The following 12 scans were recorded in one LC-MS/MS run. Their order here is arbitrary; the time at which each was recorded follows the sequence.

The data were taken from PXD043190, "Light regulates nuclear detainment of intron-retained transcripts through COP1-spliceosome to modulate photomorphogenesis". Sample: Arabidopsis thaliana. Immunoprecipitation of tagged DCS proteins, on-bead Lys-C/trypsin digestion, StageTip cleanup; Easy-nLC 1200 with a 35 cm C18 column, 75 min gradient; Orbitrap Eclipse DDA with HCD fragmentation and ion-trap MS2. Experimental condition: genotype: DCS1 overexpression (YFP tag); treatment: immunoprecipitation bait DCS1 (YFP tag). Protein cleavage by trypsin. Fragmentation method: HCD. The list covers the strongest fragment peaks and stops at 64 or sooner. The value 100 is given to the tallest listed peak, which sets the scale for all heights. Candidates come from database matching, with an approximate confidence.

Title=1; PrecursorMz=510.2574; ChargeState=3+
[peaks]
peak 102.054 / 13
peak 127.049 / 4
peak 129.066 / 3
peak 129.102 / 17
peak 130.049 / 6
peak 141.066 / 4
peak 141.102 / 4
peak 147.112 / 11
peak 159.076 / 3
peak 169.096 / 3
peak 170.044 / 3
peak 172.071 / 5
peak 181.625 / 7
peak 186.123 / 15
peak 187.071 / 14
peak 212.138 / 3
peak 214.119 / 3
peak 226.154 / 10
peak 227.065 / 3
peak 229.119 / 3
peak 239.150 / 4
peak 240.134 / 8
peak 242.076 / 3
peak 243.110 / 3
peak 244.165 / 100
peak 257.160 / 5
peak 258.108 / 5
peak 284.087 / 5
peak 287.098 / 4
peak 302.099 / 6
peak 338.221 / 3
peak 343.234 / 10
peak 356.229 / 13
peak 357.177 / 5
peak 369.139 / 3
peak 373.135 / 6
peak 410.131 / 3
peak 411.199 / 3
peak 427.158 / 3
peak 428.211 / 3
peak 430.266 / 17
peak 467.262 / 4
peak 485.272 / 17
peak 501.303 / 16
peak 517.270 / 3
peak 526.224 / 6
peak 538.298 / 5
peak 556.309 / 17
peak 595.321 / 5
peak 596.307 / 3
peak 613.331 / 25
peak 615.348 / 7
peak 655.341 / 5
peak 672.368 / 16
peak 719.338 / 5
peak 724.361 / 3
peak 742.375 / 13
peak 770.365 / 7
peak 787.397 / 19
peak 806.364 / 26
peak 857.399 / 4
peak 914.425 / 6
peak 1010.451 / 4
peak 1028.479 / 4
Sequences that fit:
1. KQVEAGEDGNASVPK: 99%
Peak assignments: 102.054 [imm E], 129.066 [internal AG], 129.102 [y1-H2O], 141.066 [internal AS-H2O], 147.112 [y1], 159.076 [internal AS], 172.071 [internal GN], 187.071 [internal GE], 226.154 [y2-H2O], 229.119 [internal VE], 239.150 [b2-H2O], 240.134 [b2-NH3], 243.110 [internal GNA], 244.165 [y2], 257.160 [b2], 258.108 [internal EAG], 284.087 [internal GED-H2O], 287.098 [internal DGN], 302.099 [internal GED], 338.221 [b3-H2O], 343.234 [y3], 356.229 [b3], 357.177 [internal QVE], 373.135 [internal AGED], 428.211 [internal QVEA], 430.266 [y4], 467.262 [b4-H2O], 485.272 [b4], 501.303 [y5], 538.298 [b5-H2O], 556.309 [b5], 595.321 [b6-H2O], 596.307 [b6-NH3], 613.331 [b6], 615.348 [y6], 655.341 [y7-NH3], 672.368 [y7], 724.361 [b7-H2O], 742.375 [b7], 770.365 [y8-NH3], 787.397 [y8], 857.399 [b8], 914.425 [b9], 1010.451 [b10-H2O]
Recorded at 19.1 min

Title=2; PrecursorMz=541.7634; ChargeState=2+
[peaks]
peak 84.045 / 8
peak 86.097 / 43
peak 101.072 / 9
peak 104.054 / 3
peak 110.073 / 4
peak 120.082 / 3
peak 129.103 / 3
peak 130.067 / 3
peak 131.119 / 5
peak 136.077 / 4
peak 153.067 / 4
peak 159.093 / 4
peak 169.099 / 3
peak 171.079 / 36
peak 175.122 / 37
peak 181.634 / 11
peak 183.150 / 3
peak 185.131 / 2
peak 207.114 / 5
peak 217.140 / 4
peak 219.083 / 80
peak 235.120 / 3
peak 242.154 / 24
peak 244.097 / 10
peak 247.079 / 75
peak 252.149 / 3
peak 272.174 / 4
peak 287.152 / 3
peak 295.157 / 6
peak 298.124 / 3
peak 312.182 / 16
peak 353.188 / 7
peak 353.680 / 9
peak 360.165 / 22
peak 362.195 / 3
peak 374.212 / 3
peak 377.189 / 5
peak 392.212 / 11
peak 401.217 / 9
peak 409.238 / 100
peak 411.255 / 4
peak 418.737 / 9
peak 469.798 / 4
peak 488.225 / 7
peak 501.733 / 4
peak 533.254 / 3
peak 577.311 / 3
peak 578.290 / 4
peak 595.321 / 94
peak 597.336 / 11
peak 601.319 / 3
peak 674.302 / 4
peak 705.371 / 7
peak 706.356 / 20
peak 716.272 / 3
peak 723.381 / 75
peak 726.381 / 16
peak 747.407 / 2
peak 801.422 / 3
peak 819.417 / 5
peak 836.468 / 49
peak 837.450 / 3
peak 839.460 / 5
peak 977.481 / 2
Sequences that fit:
1. DMLQWPHR: 99%
Peak assignments: 84.045 [imm Q-NH3], 86.097 [imm L/I], 101.072 [imm Q], 104.054 [imm M], 110.073 [imm H], 159.093 [imm W], 175.122 [y1], 219.083 [a2], 242.154 [internal LQ], 247.079 [b2], 295.157 [y2-NH3], 312.182 [y2], 353.680 [y5-NH3^2+], 360.165 [b3], 362.195 [y5^2+], 392.212 [y3-NH3], 409.238 [y3], 418.737 [y6^2+], 488.225 [b4], 533.254 [precursor-NH3^2+], 577.311 [y4-H2O], 578.290 [y4-NH3], 595.321 [y4], 674.302 [b5], 706.356 [y5-NH3], 723.381 [y5], 836.468 [y6]
Recorded at 59.9 min

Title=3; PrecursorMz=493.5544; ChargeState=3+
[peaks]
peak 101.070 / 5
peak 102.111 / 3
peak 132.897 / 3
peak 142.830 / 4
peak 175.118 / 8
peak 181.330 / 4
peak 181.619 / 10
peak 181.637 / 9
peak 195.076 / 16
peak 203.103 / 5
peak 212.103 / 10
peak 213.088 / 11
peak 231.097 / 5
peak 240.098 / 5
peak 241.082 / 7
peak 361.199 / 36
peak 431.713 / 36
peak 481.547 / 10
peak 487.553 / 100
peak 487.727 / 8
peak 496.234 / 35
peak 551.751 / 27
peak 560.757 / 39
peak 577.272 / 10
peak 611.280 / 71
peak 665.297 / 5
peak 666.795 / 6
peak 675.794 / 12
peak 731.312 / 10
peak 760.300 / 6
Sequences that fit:
1. QETEEERSEWR: 99%
Peak assignments: 101.070 [a1], 175.118 [y1], 203.103 [internal ET-CO], 213.088 [internal ET-H2O], 231.097 [internal ET], 240.098 [b2-H2O], 241.082 [b2-NH3], 361.199 [y2], 431.713 [y6^2+], 487.553 [precursor-H2O^3+], 487.727 [y7-NH3^2+], 496.234 [y7^2+], 551.751 [y8-H2O^2+], 560.757 [y8^2+], 577.272 [y4], 611.280 [y9^2+], 666.795 [y10-H2O^2+], 675.794 [y10^2+]
Recorded at 20.5 min

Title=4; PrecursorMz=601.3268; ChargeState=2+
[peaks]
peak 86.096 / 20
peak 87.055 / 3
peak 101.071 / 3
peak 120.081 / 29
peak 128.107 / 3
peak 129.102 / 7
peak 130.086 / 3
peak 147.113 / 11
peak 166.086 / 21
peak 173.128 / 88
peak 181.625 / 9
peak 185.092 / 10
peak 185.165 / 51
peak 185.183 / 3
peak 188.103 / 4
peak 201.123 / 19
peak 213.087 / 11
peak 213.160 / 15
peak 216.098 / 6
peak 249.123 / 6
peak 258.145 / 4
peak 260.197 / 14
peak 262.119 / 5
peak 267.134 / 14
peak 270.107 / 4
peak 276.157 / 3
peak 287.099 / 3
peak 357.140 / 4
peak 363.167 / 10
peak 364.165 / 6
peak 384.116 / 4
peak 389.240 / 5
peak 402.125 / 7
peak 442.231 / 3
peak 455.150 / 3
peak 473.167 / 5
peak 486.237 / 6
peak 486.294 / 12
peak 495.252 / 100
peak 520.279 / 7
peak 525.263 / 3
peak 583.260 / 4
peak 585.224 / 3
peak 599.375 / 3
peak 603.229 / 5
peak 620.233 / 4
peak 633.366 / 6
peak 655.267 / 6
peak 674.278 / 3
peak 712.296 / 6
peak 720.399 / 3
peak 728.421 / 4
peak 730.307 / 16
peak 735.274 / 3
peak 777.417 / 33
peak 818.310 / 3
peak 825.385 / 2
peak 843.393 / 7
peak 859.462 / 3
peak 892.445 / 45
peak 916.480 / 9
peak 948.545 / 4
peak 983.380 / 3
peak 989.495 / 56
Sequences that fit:
1. VLPDGSLMEIK: 99%
Peak assignments: 86.096 [imm L/I], 129.102 [y1-H2O], 130.086 [y1-NH3], 147.113 [y1], 173.128 [internal SL-CO], 185.092 [internal PD-CO], 185.165 [a2], 201.123 [internal SL], 213.087 [internal PD], 213.160 [b2], 258.145 [internal GSL], 260.197 [y2], 270.107 [internal PDG], 357.140 [internal PDGS], 389.240 [y3], 495.252 [y9^2+], 520.279 [y4], 633.366 [y5], 720.399 [y6], 777.417 [y7], 892.445 [y8], 989.495 [y9]
Further peaks fit a co-eluting peptide: GDLGMEIPIEK, 2+, precursor 601.31. Ions: 276.157 [y2], 486.294 [y4], 599.375 [y5], 728.421 [y6], 859.462 [y7], 916.480 [y8]
Recorded at 78.7 min

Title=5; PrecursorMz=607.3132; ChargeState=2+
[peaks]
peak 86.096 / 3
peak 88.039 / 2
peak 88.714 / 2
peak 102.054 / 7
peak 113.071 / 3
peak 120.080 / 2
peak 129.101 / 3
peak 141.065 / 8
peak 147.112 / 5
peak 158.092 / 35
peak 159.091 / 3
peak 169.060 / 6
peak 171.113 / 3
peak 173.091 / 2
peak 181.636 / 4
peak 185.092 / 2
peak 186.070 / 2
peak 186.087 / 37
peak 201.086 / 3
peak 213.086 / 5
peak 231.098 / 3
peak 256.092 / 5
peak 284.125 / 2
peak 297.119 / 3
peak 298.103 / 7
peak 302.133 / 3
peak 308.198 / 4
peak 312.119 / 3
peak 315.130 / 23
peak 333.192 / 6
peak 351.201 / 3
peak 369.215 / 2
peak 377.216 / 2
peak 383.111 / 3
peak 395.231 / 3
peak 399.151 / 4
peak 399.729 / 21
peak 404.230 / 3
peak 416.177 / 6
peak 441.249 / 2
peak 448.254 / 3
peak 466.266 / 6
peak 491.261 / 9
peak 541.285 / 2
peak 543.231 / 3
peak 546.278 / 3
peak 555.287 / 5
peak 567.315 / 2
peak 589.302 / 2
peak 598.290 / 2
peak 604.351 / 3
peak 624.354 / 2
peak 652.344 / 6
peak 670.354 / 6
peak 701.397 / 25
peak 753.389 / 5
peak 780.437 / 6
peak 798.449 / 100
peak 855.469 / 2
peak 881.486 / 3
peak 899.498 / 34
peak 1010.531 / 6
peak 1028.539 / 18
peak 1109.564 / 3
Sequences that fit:
1. NAETPPLSAWK: 99%
Peak assignments: 86.096 [imm L/I], 102.054 [imm E], 129.101 [y1-H2O], 147.112 [y1], 158.092 [a2], 159.091 [imm W], 169.060 [b2-NH3], 173.091 [internal AE-CO], 186.087 [b2], 201.086 [internal AE], 213.086 [internal ET-H2O], 231.098 [internal ET], 284.125 [internal AET-H2O], 297.119 [b3-H2O], 298.103 [b3-NH3], 302.133 [internal AET], 308.198 [internal PPL], 315.130 [b3], 333.192 [y2], 351.201 [y6^2+], 369.215 [internal PLSA], 395.231 [internal PPLS], 399.151 [b4-NH3], 399.729 [y7^2+], 404.230 [y3], 416.177 [b4], 441.249 [y8-H2O^2+], 466.266 [internal PPLSA], 491.261 [y4], 541.285 [y10-H2O^2+], 604.351 [y5], 652.344 [internal PPLSAW], 701.397 [y6], 780.437 [y7-H2O], 798.449 [y7], 881.486 [y8-H2O], 899.498 [y8], 1010.531 [y9-H2O], 1028.539 [y9]
Recorded at 60.7 min

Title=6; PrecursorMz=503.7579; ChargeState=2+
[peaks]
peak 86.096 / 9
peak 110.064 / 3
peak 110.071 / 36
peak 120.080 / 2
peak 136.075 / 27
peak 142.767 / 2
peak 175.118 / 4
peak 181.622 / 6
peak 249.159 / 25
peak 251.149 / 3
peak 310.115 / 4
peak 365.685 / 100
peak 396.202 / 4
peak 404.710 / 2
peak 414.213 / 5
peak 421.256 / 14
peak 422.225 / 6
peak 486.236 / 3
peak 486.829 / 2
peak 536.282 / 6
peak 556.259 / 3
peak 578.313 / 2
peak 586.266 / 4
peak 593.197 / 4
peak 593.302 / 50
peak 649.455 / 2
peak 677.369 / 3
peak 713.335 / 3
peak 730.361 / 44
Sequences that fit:
1. YIHGDVFR: 99%
Peak assignments: 86.096 [imm L/I], 110.071 [imm H], 120.080 [imm F], 136.075 [imm Y], 175.118 [y1], 249.159 [a2], 251.149 [internal IH], 310.115 [internal HGD], 365.685 [y6^2+], 396.202 [b3-H2O], 414.213 [b3], 421.256 [y3], 422.225 [y7^2+], 536.282 [y4], 586.266 [b5], 593.302 [y5], 713.335 [y6-NH3], 730.361 [y6]
Recorded at 32.5 min

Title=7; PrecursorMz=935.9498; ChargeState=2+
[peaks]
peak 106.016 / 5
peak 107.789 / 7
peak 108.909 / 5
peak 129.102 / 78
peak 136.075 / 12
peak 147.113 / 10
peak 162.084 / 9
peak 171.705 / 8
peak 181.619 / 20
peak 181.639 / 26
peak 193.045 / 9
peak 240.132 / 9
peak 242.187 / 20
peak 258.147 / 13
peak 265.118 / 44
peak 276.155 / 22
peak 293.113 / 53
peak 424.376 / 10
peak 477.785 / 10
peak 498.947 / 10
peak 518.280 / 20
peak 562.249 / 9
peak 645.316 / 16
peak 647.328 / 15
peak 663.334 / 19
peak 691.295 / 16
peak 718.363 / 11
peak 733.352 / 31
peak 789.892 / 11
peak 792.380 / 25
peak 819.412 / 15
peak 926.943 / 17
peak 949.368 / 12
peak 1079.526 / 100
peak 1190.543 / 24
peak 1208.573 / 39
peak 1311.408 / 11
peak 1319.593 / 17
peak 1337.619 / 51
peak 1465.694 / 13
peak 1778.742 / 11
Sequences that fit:
1. EYLKEEPYTAEEIEK: 99%
Peak assignments: 129.102 [y1-H2O], 136.075 [imm Y], 147.113 [y1], 242.187 [internal LK], 258.147 [y2-H2O], 265.118 [a2], 276.155 [y2], 293.113 [b2], 518.280 [y4], 562.249 [internal PYTAE], 645.316 [b5-H2O], 647.328 [y5], 663.334 [b5], 691.295 [internal PYTAEE], 718.363 [y6], 733.352 [y12^2+], 789.892 [y13^2+], 792.380 [b6], 819.412 [y7], 926.943 [precursor-H2O^2+], 1079.526 [y9], 1190.543 [y10-H2O], 1208.573 [y10], 1319.593 [y11-H2O], 1337.619 [y11], 1465.694 [y12]
Recorded at 57.1 min

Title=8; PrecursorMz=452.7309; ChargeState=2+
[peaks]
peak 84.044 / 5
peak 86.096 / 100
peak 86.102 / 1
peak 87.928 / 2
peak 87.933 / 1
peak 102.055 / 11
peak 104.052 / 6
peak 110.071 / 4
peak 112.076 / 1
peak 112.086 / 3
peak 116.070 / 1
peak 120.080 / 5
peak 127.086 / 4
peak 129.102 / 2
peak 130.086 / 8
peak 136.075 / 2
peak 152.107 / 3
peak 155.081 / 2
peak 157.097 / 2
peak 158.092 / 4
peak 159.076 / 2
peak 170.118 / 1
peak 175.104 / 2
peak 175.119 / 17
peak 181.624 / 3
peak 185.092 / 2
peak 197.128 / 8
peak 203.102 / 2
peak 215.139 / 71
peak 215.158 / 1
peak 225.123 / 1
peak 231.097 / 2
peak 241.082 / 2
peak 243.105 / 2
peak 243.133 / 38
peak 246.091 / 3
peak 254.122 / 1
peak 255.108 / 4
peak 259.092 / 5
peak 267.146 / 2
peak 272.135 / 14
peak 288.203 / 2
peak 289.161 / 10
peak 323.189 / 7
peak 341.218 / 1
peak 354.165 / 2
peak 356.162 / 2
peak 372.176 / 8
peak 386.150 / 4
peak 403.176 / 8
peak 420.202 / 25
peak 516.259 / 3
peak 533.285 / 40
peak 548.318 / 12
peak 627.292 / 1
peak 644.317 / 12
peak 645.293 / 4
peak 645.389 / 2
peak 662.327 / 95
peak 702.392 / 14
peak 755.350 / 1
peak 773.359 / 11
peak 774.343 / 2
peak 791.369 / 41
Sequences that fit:
1. LEELMNR: 99%
Peak assignments: 84.044 [imm E-H2O], 86.096 [imm L/I], 102.055 [imm E], 104.052 [imm M], 112.086 [imm R-NH3], 158.092 [y1-NH3], 175.119 [y1], 215.139 [a2], 225.123 [b2-H2O], 231.097 [internal EE-CO], 241.082 [internal EE-H2O], 243.133 [b2], 246.091 [internal MN], 259.092 [internal EE], 267.146 [y4^2+], 272.135 [y2-NH3], 289.161 [y2], 354.165 [b3-H2O], 372.176 [b3], 403.176 [y3-NH3], 420.202 [y3], 516.259 [y4-NH3], 533.285 [y4], 644.317 [y5-H2O], 662.327 [y5], 773.359 [y6-H2O], 774.343 [y6-NH3], 791.369 [y6]
Recorded at 35.1 min

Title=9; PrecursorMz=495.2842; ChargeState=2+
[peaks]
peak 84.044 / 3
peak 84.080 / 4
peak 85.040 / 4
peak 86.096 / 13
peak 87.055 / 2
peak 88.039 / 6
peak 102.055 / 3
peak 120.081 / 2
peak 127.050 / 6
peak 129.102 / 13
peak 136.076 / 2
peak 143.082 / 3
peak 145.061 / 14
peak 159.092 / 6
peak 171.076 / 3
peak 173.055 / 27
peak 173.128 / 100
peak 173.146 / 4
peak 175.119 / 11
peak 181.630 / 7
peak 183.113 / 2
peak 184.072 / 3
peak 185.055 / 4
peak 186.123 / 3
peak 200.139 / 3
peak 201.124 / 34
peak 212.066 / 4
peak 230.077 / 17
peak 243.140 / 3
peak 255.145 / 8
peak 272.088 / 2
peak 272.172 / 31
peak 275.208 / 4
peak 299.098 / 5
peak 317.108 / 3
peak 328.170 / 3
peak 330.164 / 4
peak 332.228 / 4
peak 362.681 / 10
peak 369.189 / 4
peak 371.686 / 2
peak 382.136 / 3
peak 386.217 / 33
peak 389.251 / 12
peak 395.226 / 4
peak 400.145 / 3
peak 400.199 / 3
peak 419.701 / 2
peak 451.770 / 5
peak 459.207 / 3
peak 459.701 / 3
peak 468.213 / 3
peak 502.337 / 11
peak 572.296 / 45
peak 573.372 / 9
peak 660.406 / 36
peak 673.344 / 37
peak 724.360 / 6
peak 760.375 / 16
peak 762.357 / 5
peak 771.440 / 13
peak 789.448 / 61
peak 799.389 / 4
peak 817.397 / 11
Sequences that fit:
1. SLESALGGKK: 99%
Peak assignments: 84.044 [imm E-H2O], 84.080 [imm K-NH3], 86.096 [imm L/I], 102.055 [imm E], 129.102 [y1-H2O], 173.128 [a2], 183.113 [b2-H2O], 186.123 [internal GK], 201.124 [b2], 275.208 [y2], 330.164 [b3], 332.228 [y3], 389.251 [y4], 395.226 [y8^2+], 451.770 [y9^2+], 502.337 [y5], 573.372 [y6], 660.406 [y7], 771.440 [y8-H2O], 789.448 [y8]
Further peaks fit a co-eluting peptide: DGGSTWNPR, 2+, precursor 495.23. Ions: 173.055 [b2], 175.119 [y1], 230.077 [b3], 272.172 [y2], 317.108 [b4], 386.217 [y3], 572.296 [y4], 673.344 [y5], 760.375 [y6], 817.397 [y7]
Recorded at 25.1 min

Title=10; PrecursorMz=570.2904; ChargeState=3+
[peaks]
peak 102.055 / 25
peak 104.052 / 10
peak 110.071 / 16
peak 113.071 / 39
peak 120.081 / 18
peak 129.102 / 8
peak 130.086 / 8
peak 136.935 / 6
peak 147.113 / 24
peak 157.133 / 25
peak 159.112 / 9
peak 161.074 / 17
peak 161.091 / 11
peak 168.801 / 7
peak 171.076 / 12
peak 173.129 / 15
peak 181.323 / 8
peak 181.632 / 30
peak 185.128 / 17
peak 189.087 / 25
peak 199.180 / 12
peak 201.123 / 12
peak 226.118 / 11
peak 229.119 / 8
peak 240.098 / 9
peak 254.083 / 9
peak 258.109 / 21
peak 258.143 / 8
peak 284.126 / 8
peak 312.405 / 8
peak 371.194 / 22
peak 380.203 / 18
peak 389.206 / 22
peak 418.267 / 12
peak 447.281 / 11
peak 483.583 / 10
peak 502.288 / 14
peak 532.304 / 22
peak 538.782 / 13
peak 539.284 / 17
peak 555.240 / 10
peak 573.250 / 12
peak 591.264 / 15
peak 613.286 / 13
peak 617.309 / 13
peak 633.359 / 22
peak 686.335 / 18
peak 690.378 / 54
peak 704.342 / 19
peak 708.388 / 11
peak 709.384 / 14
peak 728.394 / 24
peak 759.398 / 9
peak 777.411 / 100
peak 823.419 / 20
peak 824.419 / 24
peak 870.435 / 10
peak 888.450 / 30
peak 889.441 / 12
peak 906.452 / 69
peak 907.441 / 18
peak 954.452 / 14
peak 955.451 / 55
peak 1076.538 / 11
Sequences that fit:
1. TSSLIDSVESGTNATVK: 99%
Peak assignments: 102.055 [imm E], 129.102 [y1-H2O], 130.086 [y1-NH3], 147.113 [y1], 161.091 [a2], 171.076 [b2-H2O], 189.087 [b2], 201.123 [y4-NH3^2+], 229.119 [internal ID], 258.109 [b3-H2O], 258.143 [y5-NH3^2+], 371.194 [b4-H2O], 380.203 [y8-H2O^2+], 389.206 [b4], 418.267 [y4], 502.288 [b5], 532.304 [y5], 617.309 [b6], 633.359 [y6], 686.335 [b7-H2O], 690.378 [y7], 704.342 [b7], 759.398 [y8-H2O], 777.411 [y8], 888.450 [y9-H2O], 906.452 [y9]
Recorded at 71.9 min

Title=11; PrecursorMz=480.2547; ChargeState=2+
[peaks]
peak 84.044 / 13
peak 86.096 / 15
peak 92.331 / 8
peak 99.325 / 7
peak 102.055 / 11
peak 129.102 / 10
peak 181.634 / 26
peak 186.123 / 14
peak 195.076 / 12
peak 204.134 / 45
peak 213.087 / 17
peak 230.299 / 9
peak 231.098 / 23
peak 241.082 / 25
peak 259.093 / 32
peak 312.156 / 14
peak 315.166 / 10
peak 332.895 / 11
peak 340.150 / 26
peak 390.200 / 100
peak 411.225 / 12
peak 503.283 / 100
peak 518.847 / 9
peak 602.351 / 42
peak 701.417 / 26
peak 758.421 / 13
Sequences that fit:
1. EEVVIGEGK: 99%
Peak assignments: 84.044 [imm E-H2O], 86.096 [imm L/I], 102.055 [a1], 129.102 [y1-H2O], 186.123 [y2-H2O], 204.134 [y2], 231.098 [a2], 241.082 [b2-H2O], 259.093 [b2], 315.166 [y3-H2O], 340.150 [b3-H2O], 390.200 [y4], 503.283 [y5], 602.351 [y6], 701.417 [y7]
Recorded at 29.0 min

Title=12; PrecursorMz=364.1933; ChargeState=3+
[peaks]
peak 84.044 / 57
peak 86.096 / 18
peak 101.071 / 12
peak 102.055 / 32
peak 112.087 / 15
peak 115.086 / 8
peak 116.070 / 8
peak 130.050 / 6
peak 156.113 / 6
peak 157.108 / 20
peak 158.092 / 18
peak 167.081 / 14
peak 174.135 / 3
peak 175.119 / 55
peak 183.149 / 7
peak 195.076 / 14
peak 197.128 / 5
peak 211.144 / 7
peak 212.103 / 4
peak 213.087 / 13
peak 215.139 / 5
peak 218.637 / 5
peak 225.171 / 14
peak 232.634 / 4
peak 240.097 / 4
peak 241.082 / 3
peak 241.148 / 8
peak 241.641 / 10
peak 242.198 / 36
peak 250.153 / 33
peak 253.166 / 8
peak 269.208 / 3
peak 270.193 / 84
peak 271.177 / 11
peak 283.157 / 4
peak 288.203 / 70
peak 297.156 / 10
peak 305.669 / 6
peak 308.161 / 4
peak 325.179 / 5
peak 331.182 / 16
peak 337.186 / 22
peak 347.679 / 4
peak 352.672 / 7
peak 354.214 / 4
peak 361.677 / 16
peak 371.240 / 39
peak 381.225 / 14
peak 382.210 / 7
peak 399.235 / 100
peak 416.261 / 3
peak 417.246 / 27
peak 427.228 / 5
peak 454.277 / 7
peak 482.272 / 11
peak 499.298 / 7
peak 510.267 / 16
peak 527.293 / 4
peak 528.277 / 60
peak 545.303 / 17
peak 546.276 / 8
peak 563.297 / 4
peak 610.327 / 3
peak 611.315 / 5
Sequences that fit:
1. RLEM(ox)QELR: 99%
Peak assignments: 84.044 [imm E-H2O], 86.096 [imm L/I], 101.071 [imm Q], 102.055 [imm E], 112.087 [imm R-NH3], 157.108 [y1-H2O], 158.092 [y1-NH3], 175.119 [y1], 242.198 [a2], 253.166 [b2-NH3], 270.193 [b2], 271.177 [y2-NH3], 288.203 [y2], 371.240 [a3], 381.225 [b3-H2O], 382.210 [b3-NH3], 399.235 [b3], 417.246 [y3], 482.272 [b4-CH4SO], 527.293 [y4-H2O], 528.277 [y4-NH3], 545.303 [y4], 546.276 [b4], 610.327 [b5-CH4SO]
Recorded at 18.6 min